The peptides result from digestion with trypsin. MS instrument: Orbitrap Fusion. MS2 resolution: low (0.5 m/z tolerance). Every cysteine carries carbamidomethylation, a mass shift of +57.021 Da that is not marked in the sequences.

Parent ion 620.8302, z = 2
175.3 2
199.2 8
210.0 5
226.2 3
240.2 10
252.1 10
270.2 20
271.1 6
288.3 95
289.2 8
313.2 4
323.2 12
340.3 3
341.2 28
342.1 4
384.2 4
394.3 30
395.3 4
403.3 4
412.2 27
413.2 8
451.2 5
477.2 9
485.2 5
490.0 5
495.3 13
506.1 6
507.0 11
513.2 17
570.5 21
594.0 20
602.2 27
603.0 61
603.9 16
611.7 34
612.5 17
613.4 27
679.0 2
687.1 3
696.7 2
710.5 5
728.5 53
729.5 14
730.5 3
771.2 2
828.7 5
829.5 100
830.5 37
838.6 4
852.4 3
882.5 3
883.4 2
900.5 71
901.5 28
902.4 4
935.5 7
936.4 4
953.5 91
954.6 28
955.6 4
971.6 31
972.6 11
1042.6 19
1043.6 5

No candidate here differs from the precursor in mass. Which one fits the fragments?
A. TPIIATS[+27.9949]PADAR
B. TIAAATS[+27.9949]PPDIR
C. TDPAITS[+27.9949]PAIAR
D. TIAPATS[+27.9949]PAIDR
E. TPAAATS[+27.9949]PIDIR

Answer: E

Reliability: 90%
Peak identities: y1+ (175.3) | b2+ (199.2) | b3-H2O+ (252.1) | b3+ (270.2) | y2+ (288.3) | a4+ (313.2) | b4-H2O+ (323.2) | b4+ (341.2) | b5-H2O+ (394.3) | y3+ (403.3) | b5+ (412.2) | b5+ 13C (413.2) | b6-H2O+ (495.3) | y11++ (570.5) | p-H2O++ (611.7) | y5+ (613.4) | y6-H2O+ (710.5) | y6+ (728.5) | y6+ 13C (729.5) | y7+ (829.5) | y7+ 13C (830.5) | b9+ (838.6) | y8-H2O+ (882.5) | y8+ (900.5) | y8+ 13C (901.5) | b10-H2O+ (935.5) | b10-H2O+ 13C (936.4) | b10+ (953.5) | y9+ (971.6) | y9+ 13C (972.6) | y10+ (1042.6) | y10+ 13C (1043.6)